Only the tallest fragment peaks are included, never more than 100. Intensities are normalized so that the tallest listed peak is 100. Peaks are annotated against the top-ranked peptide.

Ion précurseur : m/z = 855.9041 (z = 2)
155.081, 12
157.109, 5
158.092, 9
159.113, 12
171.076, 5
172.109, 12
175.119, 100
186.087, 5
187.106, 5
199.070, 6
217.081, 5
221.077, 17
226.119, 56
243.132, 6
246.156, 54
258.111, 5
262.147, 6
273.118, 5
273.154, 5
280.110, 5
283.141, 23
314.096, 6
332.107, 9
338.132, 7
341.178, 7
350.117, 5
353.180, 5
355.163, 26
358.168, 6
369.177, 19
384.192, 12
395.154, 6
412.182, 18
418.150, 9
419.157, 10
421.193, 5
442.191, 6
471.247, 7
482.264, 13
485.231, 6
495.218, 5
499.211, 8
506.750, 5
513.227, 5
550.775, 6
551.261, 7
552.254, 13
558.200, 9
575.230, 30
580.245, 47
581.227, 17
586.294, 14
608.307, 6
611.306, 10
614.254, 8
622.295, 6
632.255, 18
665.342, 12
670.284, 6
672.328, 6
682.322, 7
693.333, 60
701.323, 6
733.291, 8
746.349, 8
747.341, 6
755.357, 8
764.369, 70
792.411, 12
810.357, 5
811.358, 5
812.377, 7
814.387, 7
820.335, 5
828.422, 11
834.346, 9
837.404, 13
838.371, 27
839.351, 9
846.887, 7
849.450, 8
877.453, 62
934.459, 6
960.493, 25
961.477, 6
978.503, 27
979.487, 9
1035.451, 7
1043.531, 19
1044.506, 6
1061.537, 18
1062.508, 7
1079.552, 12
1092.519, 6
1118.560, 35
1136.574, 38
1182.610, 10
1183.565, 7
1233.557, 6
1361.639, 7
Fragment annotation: y_2 +SD 221.077, y_3 +E 350.117, y_5 +PQ 575.230, y_6 +G 632.255, y_7 +T 733.291, y_8 +T 834.346, b_6 580.245, b_7 +I 693.333, b_8 +A 764.369, b_9 +L 877.453, b_10 +T 978.503, b_11 +T 1079.552, b_12 +G 1136.574, y_3-18 332.107, y_5-17 558.200, b_8-18 746.349, b_8-17 747.341, b_10-18 960.493, b_10-17 961.477, b_11-18 1061.537, b_11-17 1062.508, b_12-18 1118.560, b_13-18^2+ 608.307, b_14-18^2+ 672.328, a_6 552.254, a_7 665.342, p-18^2+ 846.887, GPQ internal 283.141, PQE internal 355.163, GPQE internal 412.182, PQES internal 442.191
Ranking: {"AANDAHIALTTGPQESD": "99%"}
PTMs: none
Chemical formula: C70H111N21O29
Bonds covered: 9 of 16
Termini: one end was not made by the enzyme

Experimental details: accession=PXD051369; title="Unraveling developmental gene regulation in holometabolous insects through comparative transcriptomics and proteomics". The sample is from Bombyx mori. The sample: material: whole animal; time: pupa, day 3 post-pupation; stage: pupa. Digestion of the proteins employed trypsin. Instrument = Orbitrap Exploris 480; fragmentation = HCD.